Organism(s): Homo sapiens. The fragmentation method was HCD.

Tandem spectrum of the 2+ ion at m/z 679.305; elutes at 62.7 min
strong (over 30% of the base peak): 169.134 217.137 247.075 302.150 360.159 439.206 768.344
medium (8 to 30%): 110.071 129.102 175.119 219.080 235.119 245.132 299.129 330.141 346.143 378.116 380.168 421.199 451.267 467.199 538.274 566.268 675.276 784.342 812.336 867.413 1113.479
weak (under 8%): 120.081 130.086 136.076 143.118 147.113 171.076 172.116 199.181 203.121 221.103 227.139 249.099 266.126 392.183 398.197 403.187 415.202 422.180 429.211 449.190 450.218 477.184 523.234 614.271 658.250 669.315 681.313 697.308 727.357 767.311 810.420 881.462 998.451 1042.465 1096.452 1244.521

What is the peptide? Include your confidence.
1. IMDMVSNQHPW: 99%

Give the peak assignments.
{"110.071": "immonium H", "217.137": "a2", "219.080": "int MD-CO", "235.119": "int HP", "245.132": "b2", "247.075": "int MD", "266.126": "int QH", "302.150": "y2", "330.141": "int SNQ", "346.143": "int DMV", "360.159": "b3", "378.116": "int MDM", "380.168": "int NQH", "421.199": "y3-H2O", "429.211": "int VSNQ", "439.206": "y3", "467.199": "int SNQH", "477.184": "int MDMV", "681.313": "y5", "768.344": "y6", "867.413": "y7", "998.451": "y8", "1096.452": "y9-NH3", "1113.479": "y9", "1244.521": "y10"}

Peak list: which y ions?
y2, y3, y5, y6, y7, y8, y9 and y10.

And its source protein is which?
Glutamine synthetase (GLUL, P15104), residues 120 to 130.

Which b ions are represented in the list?
b2 and b3.

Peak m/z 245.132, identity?
The signal at m/z 245.132 is annotated b2: the first 2 residues (IM), charge 1+.